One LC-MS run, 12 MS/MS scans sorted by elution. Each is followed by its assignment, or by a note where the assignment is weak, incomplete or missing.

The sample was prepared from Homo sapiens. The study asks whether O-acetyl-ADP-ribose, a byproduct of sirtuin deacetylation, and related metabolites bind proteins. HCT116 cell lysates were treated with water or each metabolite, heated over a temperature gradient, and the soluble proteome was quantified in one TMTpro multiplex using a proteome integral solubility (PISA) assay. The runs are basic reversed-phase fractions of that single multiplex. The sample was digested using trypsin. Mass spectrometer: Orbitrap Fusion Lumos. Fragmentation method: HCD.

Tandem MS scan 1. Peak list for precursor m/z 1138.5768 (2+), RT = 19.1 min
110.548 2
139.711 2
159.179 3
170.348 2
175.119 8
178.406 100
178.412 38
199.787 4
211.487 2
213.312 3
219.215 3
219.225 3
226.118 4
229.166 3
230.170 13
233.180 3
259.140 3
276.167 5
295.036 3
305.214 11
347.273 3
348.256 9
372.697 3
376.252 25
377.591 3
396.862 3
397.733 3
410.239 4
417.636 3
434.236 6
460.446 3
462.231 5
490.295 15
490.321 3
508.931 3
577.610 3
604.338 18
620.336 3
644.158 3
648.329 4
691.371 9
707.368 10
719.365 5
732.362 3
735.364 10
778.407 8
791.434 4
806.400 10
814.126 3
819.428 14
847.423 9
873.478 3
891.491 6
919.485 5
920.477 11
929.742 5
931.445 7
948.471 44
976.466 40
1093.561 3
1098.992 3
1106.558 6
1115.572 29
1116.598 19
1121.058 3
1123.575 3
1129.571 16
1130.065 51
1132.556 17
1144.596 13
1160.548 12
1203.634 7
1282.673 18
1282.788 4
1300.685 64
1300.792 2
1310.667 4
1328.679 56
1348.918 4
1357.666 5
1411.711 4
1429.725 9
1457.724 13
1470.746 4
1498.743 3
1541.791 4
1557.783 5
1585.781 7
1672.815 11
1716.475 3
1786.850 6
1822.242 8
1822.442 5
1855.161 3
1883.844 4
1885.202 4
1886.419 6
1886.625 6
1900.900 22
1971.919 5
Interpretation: [+304.2071]-ANNSQEPSPQLAS[+27.9949]SVASTR
Confidence: very weak, 35%
Could also be: [+304.2071]-ANNSQEPSPQLASSVAS[+27.9949]TR, very weak, 25%; [+304.2071]-ANNSQEPSPQLASS[+27.9949]VASTR, very weak, 25%
Taxon: Homo sapiens
Peak identities (best match): 175.119 = y1 +R | 276.167 = y2 +T | 434.236 = y4 +AS | 620.336 = y6 +SV | 735.364 = y7 +S[+27.9949] | 806.400 = y8 +A | 919.485 = y9 +L | 1144.596 = y11 +PQ | 1328.679 = y13 +PS | 1457.724 = y14 +E | 1585.781 = y15 +Q | 1672.815 = y16 +S | 1786.850 = y17 +N | 1900.900 = y18 +N | 376.252 = b1 +[+304.2071]-A | 490.295 = b2 +N | 604.338 = b3 +N | 691.371 = b4 +S | 819.428 = b5 +Q | 948.471 = b6 +E | 1132.556 = b8 +PS | 1357.666 = b10 +PQ | 1470.746 = b11 +L | 1541.791 = b12 +A | 259.140 = y2-NH3 | 1310.667 = y13-H2O | 931.445 = b6-NH3 | 348.256 = a1 | 791.434 = a5 | 920.477 = a6 | 1129.571 = prec-H2O++ | 1130.065 = prec-NH3++ | 226.118 = PQ internal | 410.239 = PQLA internal | 305.214 = cleaved tag

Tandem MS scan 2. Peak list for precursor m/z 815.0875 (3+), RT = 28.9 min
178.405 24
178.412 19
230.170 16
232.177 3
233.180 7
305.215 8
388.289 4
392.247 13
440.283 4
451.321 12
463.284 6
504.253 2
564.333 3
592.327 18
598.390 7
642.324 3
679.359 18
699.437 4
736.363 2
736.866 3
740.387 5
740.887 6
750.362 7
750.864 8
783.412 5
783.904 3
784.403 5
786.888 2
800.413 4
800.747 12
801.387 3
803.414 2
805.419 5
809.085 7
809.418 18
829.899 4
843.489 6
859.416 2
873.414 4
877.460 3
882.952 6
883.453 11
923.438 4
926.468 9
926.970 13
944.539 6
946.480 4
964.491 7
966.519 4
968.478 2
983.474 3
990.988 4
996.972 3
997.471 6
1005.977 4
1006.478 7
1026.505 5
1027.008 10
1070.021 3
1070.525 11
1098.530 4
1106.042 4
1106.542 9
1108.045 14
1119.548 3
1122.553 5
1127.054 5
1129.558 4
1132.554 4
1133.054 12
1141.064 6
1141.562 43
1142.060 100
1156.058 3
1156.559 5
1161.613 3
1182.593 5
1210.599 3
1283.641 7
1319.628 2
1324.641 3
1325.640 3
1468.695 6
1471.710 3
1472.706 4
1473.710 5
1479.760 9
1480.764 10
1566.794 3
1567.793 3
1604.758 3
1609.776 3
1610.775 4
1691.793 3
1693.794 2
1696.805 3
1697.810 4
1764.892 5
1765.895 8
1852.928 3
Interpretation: [+304.2071]-SAESPTSPVTSETGSTFK[+304.2071] + a sodium ion in place of a proton (+21.982 Da) (site open)
Confidence: strong, 90%
Taxon: Homo sapiens
Peak identities: 451.321 = y1 +K[+304.2071] | 598.390 = y2 +F | 699.437 = y3 +T | 843.489 = y5 +GS | 944.539 = y6 +T | 1182.593 = y8 +SE[+21.9819] | 1283.641 = y9 +T | 642.324 = y9++ | 1479.760 = y11 +PV | 740.387 = y11++ | 1566.794 = y12 +S | 783.904 = y12++ | 1764.892 = y14 +PT | 882.952 = y14++ | 926.468 = y15++ +S | 990.988 = y16++ +E | 1026.505 = y17++ +A | 392.247 = b1 +[+304.2071]-S | 463.284 = b2 +A | 592.327 = b3 +E | 679.359 = b4 +S | 877.460 = b6 +PT | 964.491 = b7 +S | 946.480 = b7-H2O | 564.333 = a3 | 809.085 = prec-H2O+++ | 809.418 = prec-NH3+++ | 305.215 = cleaved tag | 740.887 = y11++ isotope | 784.403 = y12++ isotope | 883.453 = y14++ isotope | 926.970 = y15++ isotope | 1027.008 = y17++ isotope | 1480.764 = y11 isotope | 1567.793 = y12 isotope | 1765.895 = y14 isotope

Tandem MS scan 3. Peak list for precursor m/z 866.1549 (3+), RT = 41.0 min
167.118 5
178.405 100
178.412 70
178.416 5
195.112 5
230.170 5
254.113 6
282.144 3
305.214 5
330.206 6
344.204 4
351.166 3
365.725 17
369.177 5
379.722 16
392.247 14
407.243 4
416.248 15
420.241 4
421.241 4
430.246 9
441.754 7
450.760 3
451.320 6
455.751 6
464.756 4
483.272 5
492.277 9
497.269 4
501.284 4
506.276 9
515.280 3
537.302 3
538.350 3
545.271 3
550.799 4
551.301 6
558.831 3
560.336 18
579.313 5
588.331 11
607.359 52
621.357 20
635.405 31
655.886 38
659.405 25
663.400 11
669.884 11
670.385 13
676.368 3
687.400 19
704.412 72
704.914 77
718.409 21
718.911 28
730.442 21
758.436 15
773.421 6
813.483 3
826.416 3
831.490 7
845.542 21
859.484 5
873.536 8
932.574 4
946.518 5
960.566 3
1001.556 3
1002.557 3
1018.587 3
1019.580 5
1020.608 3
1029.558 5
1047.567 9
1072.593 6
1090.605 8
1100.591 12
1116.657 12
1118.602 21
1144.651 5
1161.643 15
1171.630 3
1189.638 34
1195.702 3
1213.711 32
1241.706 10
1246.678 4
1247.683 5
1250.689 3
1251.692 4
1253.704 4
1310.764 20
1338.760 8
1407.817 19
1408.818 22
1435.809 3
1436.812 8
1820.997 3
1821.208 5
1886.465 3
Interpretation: no peptide assigned

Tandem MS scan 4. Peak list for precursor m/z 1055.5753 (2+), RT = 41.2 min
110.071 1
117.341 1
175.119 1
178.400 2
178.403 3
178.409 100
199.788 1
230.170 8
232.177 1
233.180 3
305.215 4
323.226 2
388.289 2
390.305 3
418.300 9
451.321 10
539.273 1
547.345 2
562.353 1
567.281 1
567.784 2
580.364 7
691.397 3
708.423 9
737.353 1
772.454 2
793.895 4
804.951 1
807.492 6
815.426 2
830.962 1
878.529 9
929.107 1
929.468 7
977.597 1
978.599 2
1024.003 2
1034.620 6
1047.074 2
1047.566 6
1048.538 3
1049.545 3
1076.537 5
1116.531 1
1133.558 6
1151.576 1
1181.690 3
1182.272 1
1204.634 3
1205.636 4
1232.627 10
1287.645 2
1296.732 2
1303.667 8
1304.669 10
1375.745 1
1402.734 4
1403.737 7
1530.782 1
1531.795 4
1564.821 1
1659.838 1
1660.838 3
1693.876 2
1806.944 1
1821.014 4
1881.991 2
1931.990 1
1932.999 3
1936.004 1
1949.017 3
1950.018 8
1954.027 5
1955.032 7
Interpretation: [+304.2071]-IED[-18.0106]GNNFGVAVQEK[+304.2071]
Confidence: strong, 85%
Could also be: something else, very weak, 15%
Formula: C81[13C]14H150N20[15N]4O29
Calculated monoisotopic mass: 2109.1352 Da
Taxon: Homo sapiens
Stretches of unproven order: D3-N5
Peak identities: 451.321 = y1 +K[+304.2071] | 580.364 = y2 +E | 708.423 = y3 +Q | 807.492 = y4 +V | 878.529 = y5 +A | 977.597 = y6 +V | 1034.620 = y7 +G | 1181.690 = y8 +F | 418.300 = b1 +[+304.2071]-I | 547.345 = b2 +E | 815.426 = b5 +D[-18.0106]GN | 929.468 = b6 +N | 1076.537 = b7 +F | 1133.558 = b8 +G | 1232.627 = b9 +V | 1303.667 = b10 +A | 1402.734 = b11 +V | 1530.782 = b12 +Q | 1659.838 = b13 +E | 562.353 = y2-H2O | 691.397 = y3-NH3 | 1116.531 = b8-NH3 | 390.305 = a1 | 1048.538 = a7 | 1204.634 = a9 | 1047.074 = prec-NH3++ | 305.215 = cleaved tag | 1049.545 = a7 isotope | 1205.636 = a9 isotope | 1304.669 = b10 isotope

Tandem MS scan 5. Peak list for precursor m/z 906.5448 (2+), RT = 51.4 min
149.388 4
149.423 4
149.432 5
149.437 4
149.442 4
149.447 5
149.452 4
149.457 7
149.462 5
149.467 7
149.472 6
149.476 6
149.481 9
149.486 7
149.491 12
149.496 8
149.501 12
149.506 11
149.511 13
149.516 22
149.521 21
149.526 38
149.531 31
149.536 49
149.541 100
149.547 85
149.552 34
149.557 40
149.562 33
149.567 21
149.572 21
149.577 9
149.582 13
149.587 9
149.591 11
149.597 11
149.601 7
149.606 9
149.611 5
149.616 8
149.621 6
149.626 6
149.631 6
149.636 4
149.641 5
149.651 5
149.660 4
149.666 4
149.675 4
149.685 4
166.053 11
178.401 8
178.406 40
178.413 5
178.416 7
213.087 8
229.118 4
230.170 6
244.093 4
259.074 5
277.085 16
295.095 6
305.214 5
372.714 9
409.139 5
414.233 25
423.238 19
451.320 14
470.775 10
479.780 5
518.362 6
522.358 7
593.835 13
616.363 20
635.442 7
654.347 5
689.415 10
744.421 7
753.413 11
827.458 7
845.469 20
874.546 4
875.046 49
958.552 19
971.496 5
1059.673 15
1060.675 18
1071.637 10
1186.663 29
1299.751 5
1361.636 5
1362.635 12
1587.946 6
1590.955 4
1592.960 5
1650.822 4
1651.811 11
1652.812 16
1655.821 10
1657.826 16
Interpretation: [+304.2071]-M[+15.9949]TTVPEVVLAK[+304.2071]
Confidence: weak, 45%
Could also be: something else, weak, 55%
Peak identities: 451.320 = y1 +K[+304.2071] | 522.358 = y2 +A | 635.442 = y3 +L | 1059.673 = y7 | 654.347 = b3 +[+304.2071]-M[+15.9949]TT | 753.413 = b4 +V | 689.415 = b4-CH4SO | 874.546 = prec-CH4SO++ | 305.214 = cleaved tag | 1060.675 = y7 isotope

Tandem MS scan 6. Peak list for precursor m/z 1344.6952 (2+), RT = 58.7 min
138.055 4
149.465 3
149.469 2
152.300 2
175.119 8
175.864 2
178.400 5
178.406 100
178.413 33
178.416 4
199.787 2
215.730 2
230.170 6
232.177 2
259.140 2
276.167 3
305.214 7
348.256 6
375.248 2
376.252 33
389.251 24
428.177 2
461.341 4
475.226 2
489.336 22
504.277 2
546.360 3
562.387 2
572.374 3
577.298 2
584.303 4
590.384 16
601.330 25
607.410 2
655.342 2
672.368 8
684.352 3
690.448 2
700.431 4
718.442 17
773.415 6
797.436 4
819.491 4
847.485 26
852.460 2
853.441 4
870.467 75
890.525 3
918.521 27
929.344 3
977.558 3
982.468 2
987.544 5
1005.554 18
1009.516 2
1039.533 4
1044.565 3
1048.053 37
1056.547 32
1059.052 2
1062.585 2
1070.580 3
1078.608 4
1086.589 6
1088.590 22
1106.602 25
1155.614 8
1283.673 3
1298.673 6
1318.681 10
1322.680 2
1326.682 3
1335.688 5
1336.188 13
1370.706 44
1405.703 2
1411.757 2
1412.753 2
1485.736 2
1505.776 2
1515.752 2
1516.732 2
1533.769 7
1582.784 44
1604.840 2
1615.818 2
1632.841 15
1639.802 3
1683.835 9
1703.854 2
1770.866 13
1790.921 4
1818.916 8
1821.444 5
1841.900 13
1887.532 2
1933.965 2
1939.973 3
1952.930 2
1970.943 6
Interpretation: [+304.2071]-ALTQEASTPDSQVWPTAPDITR
Confidence: very strong, 99%
Formula: C111[13C]7H187N29[15N]2O40
Calculated monoisotopic mass: 2687.3727 Da
Taxon: Homo sapiens
Termini: one end was not made by the enzyme
Stretches of unproven order: none
Peak identities: 175.119 = y1 +R | 276.167 = y2 +T | 389.251 = y3 +I | 504.277 = y4 +D | 601.330 = y5 +P | 672.368 = y6 +A | 773.415 = y7 +T | 870.467 = y8 +P | 1056.547 = y9 +W | 1155.614 = y10 +V | 1283.673 = y11 +Q | 1370.706 = y12 +S | 1485.736 = y13 +D | 1582.784 = y14 +P | 1683.835 = y15 +T | 1770.866 = y16 +S | 1841.900 = y17 +A | 1970.943 = y18 +E | 376.252 = b1 +[+304.2071]-A | 489.336 = b2 +L | 590.384 = b3 +T | 718.442 = b4 +Q | 847.485 = b5 +E | 918.521 = b6 +A | 1005.554 = b7 +S | 1106.602 = b8 +T | 1318.681 = b10 +PD | 1405.703 = b11 +S | 1533.769 = b12 +Q | 1632.841 = b13 +V | 1818.916 = b14 +W | 259.140 = y2-NH3 | 584.303 = y5-NH3 | 655.342 = y6-NH3 | 852.460 = y8-H2O | 853.441 = y8-NH3 | 1952.930 = y18-H2O | 572.374 = b3-H2O | 700.431 = b4-H2O | 987.544 = b7-H2O | 1088.590 = b8-H2O | 1515.752 = b12-H2O | 1516.732 = b12-NH3 | 1615.818 = b13-NH3 | 348.256 = a1 | 461.341 = a2 | 562.387 = a3 | 690.448 = a4 | 819.491 = a5 | 890.525 = a6 | 977.558 = a7 | 1078.608 = a8 | 1505.776 = a12 | 1604.840 = a13 | 1790.921 = a14 | 1335.688 = prec-H2O++ | 1336.188 = prec-NH3++ | 428.177 = PDSQ internal | 305.214 = cleaved tag

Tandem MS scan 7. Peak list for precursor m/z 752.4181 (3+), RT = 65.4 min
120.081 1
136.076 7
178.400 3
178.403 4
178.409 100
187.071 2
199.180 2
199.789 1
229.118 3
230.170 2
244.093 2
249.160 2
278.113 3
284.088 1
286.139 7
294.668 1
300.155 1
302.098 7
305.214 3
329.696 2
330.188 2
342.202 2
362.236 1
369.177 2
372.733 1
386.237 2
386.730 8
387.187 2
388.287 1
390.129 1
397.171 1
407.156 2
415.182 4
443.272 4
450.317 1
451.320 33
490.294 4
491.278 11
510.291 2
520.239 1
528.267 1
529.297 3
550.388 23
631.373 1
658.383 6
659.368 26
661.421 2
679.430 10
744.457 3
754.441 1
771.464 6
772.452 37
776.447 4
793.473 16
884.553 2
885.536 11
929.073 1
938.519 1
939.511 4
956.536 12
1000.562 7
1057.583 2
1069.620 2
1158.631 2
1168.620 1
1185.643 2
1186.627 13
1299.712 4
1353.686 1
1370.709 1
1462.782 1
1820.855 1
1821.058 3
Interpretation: [+304.2071]-GQ[+0.9840]PAIIDGELYNEVK[+304.2071]
Confidence: strong, 95%
Formula: C89[13C]14H165N19[15N]4O32
Calculated monoisotopic mass: 2254.2342 Da
Taxon: Homo sapiens
Stretches of unproven order: P3-A4
Peak identities: 451.320 = y1 +K[+304.2071] | 550.388 = y2 +V | 679.430 = y3 +E | 793.473 = y4 +N | 956.536 = y5 +Y | 1069.620 = y6 +L | 1370.709 = y9 +DGE | 362.236 = b1 +[+304.2071]-G | 491.278 = b2 +Q[+0.9840] | 659.368 = b4 +PA | 772.452 = b5 +I | 885.536 = b6 +I | 1000.562 = b7 +D | 1057.583 = b8 +G | 1186.627 = b9 +E | 1299.712 = b10 +L | 1462.782 = b11 +Y | 661.421 = y3-H2O | 776.447 = y4-NH3 | 938.519 = y5-H2O | 939.511 = y5-NH3 | 1353.686 = y9-NH3 | 754.441 = b5-H2O | 1168.620 = b9-H2O | 631.373 = a4 | 744.457 = a5 | 1158.631 = a9 | 187.071 = GE internal | 229.118 = ID internal | 244.093 = NE internal | 278.113 = YN internal | 284.088 = DGE-H2O internal | 286.139 = IDG internal | 300.155 = GEL internal | 302.098 = DGE internal | 342.202 = IID internal | 407.156 = YNE internal | 415.182 = IDGE internal | 510.291 = PAIID internal | 520.239 = ELYN internal | 136.076 = imm. Y | 305.214 = cleaved tag

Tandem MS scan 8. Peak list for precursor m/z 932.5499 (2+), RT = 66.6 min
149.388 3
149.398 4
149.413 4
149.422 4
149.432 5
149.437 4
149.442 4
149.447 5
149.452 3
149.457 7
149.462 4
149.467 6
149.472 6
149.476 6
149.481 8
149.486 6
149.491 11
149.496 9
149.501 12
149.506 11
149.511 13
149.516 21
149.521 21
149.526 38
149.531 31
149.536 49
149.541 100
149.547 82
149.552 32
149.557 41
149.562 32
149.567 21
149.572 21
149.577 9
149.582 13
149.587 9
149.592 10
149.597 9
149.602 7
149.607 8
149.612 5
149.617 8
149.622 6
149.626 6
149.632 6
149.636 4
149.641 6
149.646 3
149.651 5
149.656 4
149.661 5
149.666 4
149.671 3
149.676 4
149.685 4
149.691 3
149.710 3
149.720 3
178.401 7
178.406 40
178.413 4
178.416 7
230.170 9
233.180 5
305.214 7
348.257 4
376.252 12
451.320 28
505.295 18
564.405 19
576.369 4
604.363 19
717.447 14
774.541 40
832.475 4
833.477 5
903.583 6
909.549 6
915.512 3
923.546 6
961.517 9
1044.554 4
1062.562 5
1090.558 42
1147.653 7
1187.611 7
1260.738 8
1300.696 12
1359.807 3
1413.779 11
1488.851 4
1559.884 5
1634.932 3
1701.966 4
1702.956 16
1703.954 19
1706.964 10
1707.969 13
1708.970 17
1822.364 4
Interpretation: [+304.2071]-AEVLS[+27.9949]EEPILK[+304.2071]
Confidence: strong, 90%
Formula: C72[13C]14H144N14[15N]4O26
Calculated monoisotopic mass: 1863.0850 Da
Taxon: Homo sapiens
Stretches of unproven order: none
Peak identities: 451.320 = y1 +K[+304.2071] | 564.405 = y2 +L | 774.541 = y4 +PI | 903.583 = y5 +E | 1147.653 = y7 +S[+27.9949]E | 1260.738 = y8 +L | 1359.807 = y9 +V | 1488.851 = y10 +E | 376.252 = b1 +[+304.2071]-A | 505.295 = b2 +E | 604.363 = b3 +V | 717.447 = b4 +L | 832.475 = b5 +S[+27.9949] | 961.517 = b6 +E | 1090.558 = b7 +E | 1187.611 = b8 +P | 1300.696 = b9 +I | 1413.779 = b10 +L | 348.257 = a1 | 576.369 = a3 | 1062.562 = a7 | 923.546 = prec-H2O++ | 305.214 = cleaved tag

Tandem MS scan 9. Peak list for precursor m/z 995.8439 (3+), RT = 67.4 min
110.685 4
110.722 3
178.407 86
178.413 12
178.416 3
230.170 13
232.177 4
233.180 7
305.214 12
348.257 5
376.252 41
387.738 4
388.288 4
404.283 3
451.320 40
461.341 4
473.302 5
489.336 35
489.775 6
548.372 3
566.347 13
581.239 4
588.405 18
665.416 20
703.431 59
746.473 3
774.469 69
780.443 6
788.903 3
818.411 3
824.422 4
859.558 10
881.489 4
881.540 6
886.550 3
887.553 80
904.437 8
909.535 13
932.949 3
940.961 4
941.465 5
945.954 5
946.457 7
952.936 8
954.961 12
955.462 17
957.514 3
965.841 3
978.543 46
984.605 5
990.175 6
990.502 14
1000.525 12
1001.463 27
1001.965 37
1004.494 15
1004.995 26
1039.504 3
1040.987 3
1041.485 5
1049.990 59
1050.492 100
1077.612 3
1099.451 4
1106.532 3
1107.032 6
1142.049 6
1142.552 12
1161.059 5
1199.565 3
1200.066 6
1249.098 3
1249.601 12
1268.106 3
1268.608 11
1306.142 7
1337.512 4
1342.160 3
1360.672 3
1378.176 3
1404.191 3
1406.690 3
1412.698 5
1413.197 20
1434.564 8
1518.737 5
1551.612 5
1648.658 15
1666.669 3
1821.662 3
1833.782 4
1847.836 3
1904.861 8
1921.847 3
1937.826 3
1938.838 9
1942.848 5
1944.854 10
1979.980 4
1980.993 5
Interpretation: no confident match

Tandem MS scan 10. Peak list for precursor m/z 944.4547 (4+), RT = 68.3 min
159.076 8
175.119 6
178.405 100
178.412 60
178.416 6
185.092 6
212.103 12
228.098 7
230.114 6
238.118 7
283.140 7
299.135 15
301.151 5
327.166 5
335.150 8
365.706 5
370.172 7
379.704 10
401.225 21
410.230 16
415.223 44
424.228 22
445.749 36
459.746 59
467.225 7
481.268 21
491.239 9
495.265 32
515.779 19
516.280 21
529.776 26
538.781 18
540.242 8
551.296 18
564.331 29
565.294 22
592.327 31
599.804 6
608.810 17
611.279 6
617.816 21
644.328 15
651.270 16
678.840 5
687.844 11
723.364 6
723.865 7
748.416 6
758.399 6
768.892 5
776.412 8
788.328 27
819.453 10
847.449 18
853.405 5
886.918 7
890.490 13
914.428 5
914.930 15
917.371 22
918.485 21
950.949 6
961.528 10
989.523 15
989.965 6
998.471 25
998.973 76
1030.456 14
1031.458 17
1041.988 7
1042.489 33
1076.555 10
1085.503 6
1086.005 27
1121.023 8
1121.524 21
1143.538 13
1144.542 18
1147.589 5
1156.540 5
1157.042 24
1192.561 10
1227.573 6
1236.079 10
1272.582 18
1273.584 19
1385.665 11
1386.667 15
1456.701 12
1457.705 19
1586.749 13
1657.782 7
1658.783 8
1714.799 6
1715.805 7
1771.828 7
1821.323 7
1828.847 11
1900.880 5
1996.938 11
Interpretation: [+304.2071]-STAPS[+27.9949]AAASASASAAASSPAGGGAEALELLEHC[+57.0215]GVC[+57.0215]R
Confidence: very weak, 35%
Could also be: [+304.2071]-S[+27.9949]TAPSAAASASASAAASSPAGGGAEALELLEHC[+57.0215]GVC[+57.0215]R, very weak, 35%; [+304.2071]-ST[+27.9949]APSAAASASASAAASSPAGGGAEALELLEHC[+57.0215]GVC[+57.0215]R, very weak, 20%; something else, very weak, 10%
Taxon: Homo sapiens
Peak identities (best match): 175.119 = y1 +R | 335.150 = y2 +C[+57.0215] | 491.239 = y4 +GV | 651.270 = y5 +C[+57.0215] | 788.328 = y6 +H | 917.371 = y7 +E | 1030.456 = y8 +L | 1143.538 = y9 +L | 1272.582 = y10 +E | 1385.665 = y11 +L | 1456.701 = y12 +A | 914.428 = y17++ | 998.471 = y19++ +PA | 1041.988 = y20++ +S | 1085.503 = y21++ +S | 1121.023 = y22++ +A | 1156.540 = y23++ +A | 564.331 = b3 +[+304.2071]-STA | 776.412 = b5 +PS[+27.9949] | 847.449 = b6 +A | 918.485 = b7 +A | 989.523 = b8 +A | 1076.555 = b9 +S | 1147.589 = b10 +A | 989.965 = y19-NH3++ | 758.399 = b5-H2O | 748.416 = a5 | 819.453 = a6 | 890.490 = a7 | 961.528 = a8 | 212.103 = AAS-H2O internal | 230.114 = AAS internal | 283.140 = PAGG internal | 301.151 = AAAS internal | 1031.458 = y8 isotope | 1121.524 = y22++ isotope | 1144.542 = y9 isotope | 1273.584 = y10 isotope | 1386.667 = y11 isotope | 1457.705 = y12 isotope

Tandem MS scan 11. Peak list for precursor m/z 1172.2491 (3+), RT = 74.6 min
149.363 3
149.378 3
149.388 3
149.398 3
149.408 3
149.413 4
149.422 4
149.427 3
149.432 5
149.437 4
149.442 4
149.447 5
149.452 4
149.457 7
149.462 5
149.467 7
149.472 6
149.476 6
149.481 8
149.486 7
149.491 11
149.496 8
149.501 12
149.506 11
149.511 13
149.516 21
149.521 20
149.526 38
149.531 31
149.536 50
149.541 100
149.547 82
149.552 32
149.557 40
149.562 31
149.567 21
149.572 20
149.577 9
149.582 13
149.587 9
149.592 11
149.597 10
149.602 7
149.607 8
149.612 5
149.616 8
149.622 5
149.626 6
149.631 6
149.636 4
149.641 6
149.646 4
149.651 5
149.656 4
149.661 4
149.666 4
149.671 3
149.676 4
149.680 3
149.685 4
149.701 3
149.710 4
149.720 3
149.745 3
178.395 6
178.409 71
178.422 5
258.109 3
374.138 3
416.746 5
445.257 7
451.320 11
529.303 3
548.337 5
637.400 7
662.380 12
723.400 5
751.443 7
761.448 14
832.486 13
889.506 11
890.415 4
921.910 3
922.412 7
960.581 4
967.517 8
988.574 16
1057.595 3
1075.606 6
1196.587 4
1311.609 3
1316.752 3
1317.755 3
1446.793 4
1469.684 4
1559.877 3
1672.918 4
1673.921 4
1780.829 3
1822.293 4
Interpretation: [+304.2071]-TQGAVARM[+15.9949]QEDRDGSC[+57.0215]STVGGVGYGDSK[+304.2071] picked at isotope +2
Confidence: weak, 60%
Could also be: something else, weak, 40%
Peak identities: 451.320 = y1 +K[+304.2071] | 662.380 = b4 | 761.448 = b5 +V | 832.486 = b6 +A | 1311.609 = b23-H2O++

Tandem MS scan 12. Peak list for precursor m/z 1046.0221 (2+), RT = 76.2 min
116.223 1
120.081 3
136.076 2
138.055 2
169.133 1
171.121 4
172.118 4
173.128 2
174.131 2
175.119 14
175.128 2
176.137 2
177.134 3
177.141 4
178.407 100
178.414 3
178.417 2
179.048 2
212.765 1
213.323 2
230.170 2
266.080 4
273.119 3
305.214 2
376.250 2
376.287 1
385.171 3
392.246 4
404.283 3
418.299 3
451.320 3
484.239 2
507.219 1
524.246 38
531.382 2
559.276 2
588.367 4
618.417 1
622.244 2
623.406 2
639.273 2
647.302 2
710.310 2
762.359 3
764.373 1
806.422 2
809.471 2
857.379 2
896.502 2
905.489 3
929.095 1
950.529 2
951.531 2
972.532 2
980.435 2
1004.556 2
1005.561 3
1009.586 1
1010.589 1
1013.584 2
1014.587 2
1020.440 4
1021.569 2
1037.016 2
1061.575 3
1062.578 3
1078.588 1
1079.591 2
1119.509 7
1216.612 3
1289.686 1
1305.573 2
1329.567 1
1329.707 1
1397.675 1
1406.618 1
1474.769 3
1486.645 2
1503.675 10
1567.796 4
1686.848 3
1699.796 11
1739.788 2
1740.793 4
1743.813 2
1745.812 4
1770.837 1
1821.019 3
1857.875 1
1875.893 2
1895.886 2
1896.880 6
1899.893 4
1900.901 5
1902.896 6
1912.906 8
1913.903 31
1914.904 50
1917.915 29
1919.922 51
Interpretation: no reliable match